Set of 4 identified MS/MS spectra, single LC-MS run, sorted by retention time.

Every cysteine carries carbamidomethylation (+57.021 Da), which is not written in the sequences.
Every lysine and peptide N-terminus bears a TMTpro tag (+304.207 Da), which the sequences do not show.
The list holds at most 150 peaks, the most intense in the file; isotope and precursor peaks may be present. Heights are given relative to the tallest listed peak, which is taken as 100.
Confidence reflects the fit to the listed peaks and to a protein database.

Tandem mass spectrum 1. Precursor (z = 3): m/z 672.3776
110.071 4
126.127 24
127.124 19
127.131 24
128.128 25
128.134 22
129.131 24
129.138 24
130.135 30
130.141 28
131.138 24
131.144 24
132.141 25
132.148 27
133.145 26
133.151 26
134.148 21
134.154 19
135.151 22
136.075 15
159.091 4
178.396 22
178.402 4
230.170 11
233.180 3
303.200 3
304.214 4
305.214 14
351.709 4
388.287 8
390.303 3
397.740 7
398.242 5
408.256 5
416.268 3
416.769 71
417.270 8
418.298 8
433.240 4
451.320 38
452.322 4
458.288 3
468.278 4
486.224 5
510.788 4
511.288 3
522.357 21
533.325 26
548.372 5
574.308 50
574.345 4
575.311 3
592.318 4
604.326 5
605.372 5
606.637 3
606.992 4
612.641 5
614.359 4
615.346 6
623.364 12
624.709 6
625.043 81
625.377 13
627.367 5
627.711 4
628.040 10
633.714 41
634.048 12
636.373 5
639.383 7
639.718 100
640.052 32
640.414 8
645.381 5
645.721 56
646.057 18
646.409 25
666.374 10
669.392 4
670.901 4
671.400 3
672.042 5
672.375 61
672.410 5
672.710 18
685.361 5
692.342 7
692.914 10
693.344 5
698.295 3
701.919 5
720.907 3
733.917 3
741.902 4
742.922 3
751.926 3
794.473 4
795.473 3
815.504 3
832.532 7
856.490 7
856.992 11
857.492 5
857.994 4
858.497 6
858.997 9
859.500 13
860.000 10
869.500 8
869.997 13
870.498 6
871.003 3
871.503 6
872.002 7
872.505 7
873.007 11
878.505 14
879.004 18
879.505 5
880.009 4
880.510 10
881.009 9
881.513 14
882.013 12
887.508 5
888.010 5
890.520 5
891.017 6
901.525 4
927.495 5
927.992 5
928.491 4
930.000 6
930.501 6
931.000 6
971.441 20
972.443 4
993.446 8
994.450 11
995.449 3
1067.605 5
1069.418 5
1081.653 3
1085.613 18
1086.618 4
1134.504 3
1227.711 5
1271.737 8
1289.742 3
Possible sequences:
1) LDIPTGTT(+79.97)PQRK (95%)
Formula: C73[13C]14H150N19[15N]4O28P | Precursor error: +0.0 ppm | Intensity explained: 51%
Peak labels: 451.320: y1, 304.214: y2^2+, 832.532: y4, 416.769: y4^2+, 685.361: y9^2+, 741.902: y10^2+, 418.298: b1, 533.325: b2, 646.409: b3, 901.525: b6, 815.504: y4-NH3, 408.256: y4-NH3^2+, 458.288: y5-H3PO4^2+, 1271.737: y9-H3PO4, 636.373: y9-H3PO4^2+, 692.914: y10-H3PO4^2+, 1085.613: b8-H3PO4, 733.917: b11-H3PO4^2+, 390.303: a1, 639.718: parent-H3PO4^3+, 666.374: parent-H2O^3+, 672.375: parent^3+, 305.214: whole tag, 126.127: tag reporter, 127.124: tag reporter, 127.131: tag reporter, 128.128: tag reporter, 128.134: tag reporter, 129.131: tag reporter, 129.138: tag reporter, 130.135: tag reporter, 130.141: tag reporter, 131.138: tag reporter, 131.144: tag reporter, 132.141: tag reporter, 132.148: tag reporter, 133.145: tag reporter, 133.151: tag reporter, 134.148: tag reporter, 134.154: tag reporter, 135.151: tag reporter, 417.270: y4^2+ iso1, 452.322: y1 iso1, 640.052: parent-H3PO4^3+ iso1, 672.710: parent^3+ iso1, 1086.618: b8-H3PO4 iso1

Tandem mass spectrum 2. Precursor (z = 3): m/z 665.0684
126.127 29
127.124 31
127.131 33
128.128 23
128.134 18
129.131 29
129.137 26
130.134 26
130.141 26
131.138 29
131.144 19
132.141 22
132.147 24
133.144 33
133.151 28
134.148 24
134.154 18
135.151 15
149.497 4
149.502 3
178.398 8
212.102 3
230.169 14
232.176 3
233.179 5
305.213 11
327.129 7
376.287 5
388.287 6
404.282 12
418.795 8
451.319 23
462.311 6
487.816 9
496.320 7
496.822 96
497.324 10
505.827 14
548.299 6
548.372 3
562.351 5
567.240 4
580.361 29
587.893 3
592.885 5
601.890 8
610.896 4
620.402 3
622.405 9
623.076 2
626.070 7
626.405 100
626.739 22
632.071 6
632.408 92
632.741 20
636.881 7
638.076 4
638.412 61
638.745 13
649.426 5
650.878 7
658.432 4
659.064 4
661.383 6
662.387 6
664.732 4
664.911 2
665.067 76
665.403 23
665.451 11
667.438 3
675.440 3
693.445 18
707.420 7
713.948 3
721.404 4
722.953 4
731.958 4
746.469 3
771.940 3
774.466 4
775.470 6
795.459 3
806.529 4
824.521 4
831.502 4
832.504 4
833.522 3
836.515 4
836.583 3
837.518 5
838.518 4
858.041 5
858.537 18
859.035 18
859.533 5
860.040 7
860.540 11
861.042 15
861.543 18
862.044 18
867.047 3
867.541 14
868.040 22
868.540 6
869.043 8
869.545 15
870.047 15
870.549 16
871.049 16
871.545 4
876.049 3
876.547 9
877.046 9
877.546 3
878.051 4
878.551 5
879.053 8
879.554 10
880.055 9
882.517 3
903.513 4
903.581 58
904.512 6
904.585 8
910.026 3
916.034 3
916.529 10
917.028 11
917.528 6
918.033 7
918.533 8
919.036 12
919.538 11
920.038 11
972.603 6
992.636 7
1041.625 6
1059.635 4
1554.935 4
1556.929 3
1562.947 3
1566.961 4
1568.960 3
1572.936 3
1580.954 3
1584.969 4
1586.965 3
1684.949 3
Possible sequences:
1) VKSS(+79.97)PLIEK (98%)
Formula: C69[13C]21H157N14[15N]6O26P | Precursor error: -0.4 ppm | Intensity explained: 54%
Peak labels: 451.319: y1, 580.361: y2, 693.445: y3, 806.529: y4, 903.581: y5, 795.459: y8^2+, 404.282: b1, 836.583: b2, 418.795: b2^2+, 462.311: b3^2+, 650.878: b6^2+, 707.420: b7^2+, 771.940: b8^2+, 562.351: y2-H2O, 675.440: y3-H2O, 972.603: y6-H3PO4, 1059.635: y7-H3PO4, 746.469: y8-H3PO4^2+, 992.636: b4-H3PO4, 496.822: b4-H3PO4^2+, 601.890: b6-H3PO4^2+, 658.432: b7-H3PO4^2+, 722.953: b8-H3PO4^2+, 376.287: a1, 632.408: parent-H3PO4^3+, 659.064: parent-H2O^3+, 665.067: parent^3+, 305.213: whole tag, 126.127: tag reporter, 127.124: tag reporter, 127.131: tag reporter, 128.128: tag reporter, 128.134: tag reporter, 129.131: tag reporter, 129.137: tag reporter, 130.134: tag reporter, 130.141: tag reporter, 131.138: tag reporter, 131.144: tag reporter, 132.141: tag reporter, 132.147: tag reporter, 133.144: tag reporter, 133.151: tag reporter, 134.148: tag reporter, 134.154: tag reporter, 135.151: tag reporter, 497.324: b4-H3PO4^2+ iso1, 632.741: parent-H3PO4^3+ iso1, 665.403: parent^3+ iso1, 904.585: y5 iso1

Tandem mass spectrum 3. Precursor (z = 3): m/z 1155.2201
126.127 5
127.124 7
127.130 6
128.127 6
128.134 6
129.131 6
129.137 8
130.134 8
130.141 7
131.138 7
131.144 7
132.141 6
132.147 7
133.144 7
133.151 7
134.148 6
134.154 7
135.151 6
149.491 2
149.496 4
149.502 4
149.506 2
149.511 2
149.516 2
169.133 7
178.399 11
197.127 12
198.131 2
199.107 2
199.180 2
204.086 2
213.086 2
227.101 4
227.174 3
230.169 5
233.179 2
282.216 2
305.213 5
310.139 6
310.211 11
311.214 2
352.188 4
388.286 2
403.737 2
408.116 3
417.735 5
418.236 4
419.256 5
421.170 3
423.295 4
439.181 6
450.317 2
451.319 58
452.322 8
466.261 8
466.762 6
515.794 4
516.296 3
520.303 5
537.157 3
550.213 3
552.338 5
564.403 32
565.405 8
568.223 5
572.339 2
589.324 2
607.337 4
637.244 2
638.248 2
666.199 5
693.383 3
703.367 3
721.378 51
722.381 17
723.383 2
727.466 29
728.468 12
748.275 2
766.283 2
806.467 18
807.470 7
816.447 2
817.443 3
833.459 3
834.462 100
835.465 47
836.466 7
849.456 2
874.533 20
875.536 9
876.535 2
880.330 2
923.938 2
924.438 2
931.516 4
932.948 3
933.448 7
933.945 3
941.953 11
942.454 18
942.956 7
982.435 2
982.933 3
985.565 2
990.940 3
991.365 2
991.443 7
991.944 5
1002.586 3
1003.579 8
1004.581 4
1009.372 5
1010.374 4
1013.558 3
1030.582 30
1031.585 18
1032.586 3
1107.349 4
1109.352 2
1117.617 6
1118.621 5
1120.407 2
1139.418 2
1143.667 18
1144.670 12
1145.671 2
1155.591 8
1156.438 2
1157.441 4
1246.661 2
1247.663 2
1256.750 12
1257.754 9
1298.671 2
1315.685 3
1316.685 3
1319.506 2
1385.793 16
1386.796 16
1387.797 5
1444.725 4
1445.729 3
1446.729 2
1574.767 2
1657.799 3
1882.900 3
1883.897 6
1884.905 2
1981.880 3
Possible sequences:
1) NTSNIPVILEPET(+79.97)EES(+79.97)ENEFYIK (99%)
Formula: C135[13C]14H235N29[15N]4O56P2 | Precursor error: +0.1 ppm | Intensity explained: 79%
Peak labels: 451.319: y1, 564.403: y2, 727.466: y3, 874.533: y4, 1003.579: y5, 1117.617: y6, 1246.661: y7, 419.256: b1, 520.303: b2, 607.337: b3, 721.378: b4, 834.462: b5, 931.516: b6, 1030.582: b7, 1143.667: b8, 1256.750: b9, 1385.793: b10, 985.565: y5-H2O, 1315.685: y8-H3PO4, 1444.725: y9-H3PO4, 990.940: y13-H3PO4^2+, 589.324: b3-H2O, 703.367: b4-H2O, 816.447: b5-H2O, 817.443: b5-NH3, 1013.558: b7-NH3, 693.383: a4, 806.467: a5, 1002.586: a7, 169.133: internal PV-CO, 197.127: internal PV, 199.107: internal EP-CO, 199.180: internal IL-CO, 227.101: internal EP, 227.174: internal IL, 310.211: internal IPV, 408.116: internal PET(+79.97), 423.295: internal IPVI, 537.157: internal EPET(+79.97), 552.338: internal PVILE, 666.199: internal PET(+79.97)EE, 305.213: whole tag, 126.127: tag reporter, 127.124: tag reporter, 127.130: tag reporter, 128.127: tag reporter, 128.134: tag reporter, 129.131: tag reporter, 129.137: tag reporter, 130.134: tag reporter, 130.141: tag reporter, 131.138: tag reporter, 131.144: tag reporter, 132.141: tag reporter, 132.147: tag reporter, 133.144: tag reporter, 133.151: tag reporter, 134.148: tag reporter, 134.154: tag reporter, 135.151: tag reporter, 198.131: internal PV iso1, 311.214: internal IPV iso1, 452.322: y1 iso1, 565.405: y2 iso1, 722.381: b4 iso1, 723.383: b4 iso2, 728.468: y3 iso1, 807.470: a5 iso1, 835.465: b5 iso1, 836.466: b5 iso2, 875.536: y4 iso1, 876.535: y4 iso2, 991.443: y13-H3PO4^2+ iso1, 991.944: y13-H3PO4^2+ iso2, 1004.581: y5 iso1, 1031.585: b7 iso1, 1032.586: b7 iso2, 1118.621: y6 iso1, 1144.670: b8 iso1, 1145.671: b8 iso2, 1247.663: y7 iso1, 1257.754: b9 iso1, 1316.685: y8-H3PO4 iso1, 1386.796: b10 iso1, 1387.797: b10 iso2, 1445.729: y9-H3PO4 iso1, 1446.729: y9-H3PO4 iso2

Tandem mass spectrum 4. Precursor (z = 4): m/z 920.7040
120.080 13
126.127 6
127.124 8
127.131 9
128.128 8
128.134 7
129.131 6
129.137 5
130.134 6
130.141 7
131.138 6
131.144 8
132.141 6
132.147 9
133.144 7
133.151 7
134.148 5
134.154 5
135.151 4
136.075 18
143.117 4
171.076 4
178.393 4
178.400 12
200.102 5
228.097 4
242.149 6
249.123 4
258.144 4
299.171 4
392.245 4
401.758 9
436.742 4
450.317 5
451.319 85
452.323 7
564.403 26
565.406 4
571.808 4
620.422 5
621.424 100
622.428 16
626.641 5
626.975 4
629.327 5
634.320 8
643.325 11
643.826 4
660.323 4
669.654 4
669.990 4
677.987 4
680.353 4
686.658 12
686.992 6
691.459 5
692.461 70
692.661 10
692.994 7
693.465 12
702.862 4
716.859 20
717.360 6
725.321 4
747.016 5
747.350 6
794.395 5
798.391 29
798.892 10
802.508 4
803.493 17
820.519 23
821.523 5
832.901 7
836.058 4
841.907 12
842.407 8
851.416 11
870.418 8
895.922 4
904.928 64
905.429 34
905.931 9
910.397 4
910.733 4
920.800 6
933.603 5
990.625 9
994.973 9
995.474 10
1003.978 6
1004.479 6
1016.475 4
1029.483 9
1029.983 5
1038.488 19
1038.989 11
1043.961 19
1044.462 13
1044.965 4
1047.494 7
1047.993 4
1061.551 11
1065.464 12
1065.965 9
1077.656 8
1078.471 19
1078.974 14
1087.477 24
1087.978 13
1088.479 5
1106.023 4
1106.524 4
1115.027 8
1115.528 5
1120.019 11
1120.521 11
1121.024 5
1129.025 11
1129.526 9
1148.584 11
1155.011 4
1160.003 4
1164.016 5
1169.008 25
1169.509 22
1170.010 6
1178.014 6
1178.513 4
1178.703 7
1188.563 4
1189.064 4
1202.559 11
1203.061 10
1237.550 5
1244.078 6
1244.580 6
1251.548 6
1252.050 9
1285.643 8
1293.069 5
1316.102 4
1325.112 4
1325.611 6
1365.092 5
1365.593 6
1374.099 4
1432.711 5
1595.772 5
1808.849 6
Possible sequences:
1) SSGGSGGGPLSHFYSGS(+79.97)PTSYFTSGLQAGLK (85%)
2) SSGGSGGGPLSHFYS(+79.97)GSPTSYFTSGLQAGLK (15%)
Formula: C148[13C]14H246N37[15N]4O54P | Precursor error: +0.4 ppm | Intensity explained: 75%
Peak labels under the best match: 451.319: y1, 564.403: y2, 621.424: y3, 692.461: y4, 820.519: y5, 933.603: y6, 990.625: y7, 1077.656: y8, 1178.703: y9, 392.245: b1, 680.353: b5, 794.395: b7, 851.416: b8, 1061.551: b10, 1148.584: b11, 1285.643: b12, 643.325: b12^2+, 1432.711: b13, 716.859: b13^2+, 1595.772: b14, 798.391: b14^2+, 841.907: b15^2+, 870.418: b16^2+, 1178.014: b21^2+, 1251.548: b22^2+, 1374.099: b25^2+, 803.493: y5-NH3, 634.320: b12-H2O^2+, 832.901: b15-H2O^2+, 1808.849: b17-H3PO4, 904.928: b17-H3PO4^2+, 1003.978: b19-H3PO4^2+, 1043.961: b19-H2O^2+, 1047.494: b20-H3PO4^2+, 1087.477: b20-H2O^2+, 1129.025: b21-H3PO4^2+, 1169.008: b21-H2O^2+, 1202.559: b22-H3PO4^2+, 1293.069: b23-H2O^2+, 1325.112: b25-H3PO4^2+, 1365.092: b25-H2O^2+, 200.102: internal QA, 242.149: internal LQ, 249.123: internal FT, 258.144: internal SGL, 299.171: internal GLQ, 120.080: F immonium, 136.075: Y immonium, 126.127: tag reporter, 127.124: tag reporter, 127.131: tag reporter, 128.128: tag reporter, 128.134: tag reporter, 129.131: tag reporter, 129.137: tag reporter, 130.134: tag reporter, 130.141: tag reporter, 131.138: tag reporter, 131.144: tag reporter, 132.141: tag reporter, 132.147: tag reporter, 133.144: tag reporter, 133.151: tag reporter, 134.148: tag reporter, 134.154: tag reporter, 135.151: tag reporter, 452.323: y1 iso1, 565.406: y2 iso1, 622.428: y3 iso1, 643.826: b12^2+ iso1, 693.465: y4 iso1, 717.360: b13^2+ iso1, 798.892: b14^2+ iso1, 821.523: y5 iso1, 842.407: b15^2+ iso1, 905.429: b17-H3PO4^2+ iso1, 905.931: b17-H3PO4^2+ iso2, 1004.479: b19-H3PO4^2+ iso1, 1044.462: b19-H2O^2+ iso1, 1044.965: b19-H2O^2+ iso2, 1047.993: b20-H3PO4^2+ iso1, 1087.978: b20-H2O^2+ iso1, 1088.479: b20-H2O^2+ iso2, 1129.526: b21-H3PO4^2+ iso1, 1169.509: b21-H2O^2+ iso1, 1170.010: b21-H2O^2+ iso2, 1178.513: b21^2+ iso1, 1203.061: b22-H3PO4^2+ iso1, 1252.050: b22^2+ iso1, 1325.611: b25-H3PO4^2+ iso1, 1365.593: b25-H2O^2+ iso1

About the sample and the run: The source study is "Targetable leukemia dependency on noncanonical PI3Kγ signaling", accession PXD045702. Organism: Homo sapiens. The study examines the dependency of acute leukemia cells on noncanonical PI3Kγ signaling, including PAK1 as a substrate, and the effects of the PI3Kγ inhibitor eganelisib. These runs are two injections of one TMTpro-18plex multiplexed phosphopeptide-enriched sample, so the conditions are mixed within each run. Recorded for this sample: extract: phosphopeptide enrichment (Fe-NTA). Digestion was done with trypsin. Fragmentation by HCD; spectra measured on Orbitrap Fusion Lumos.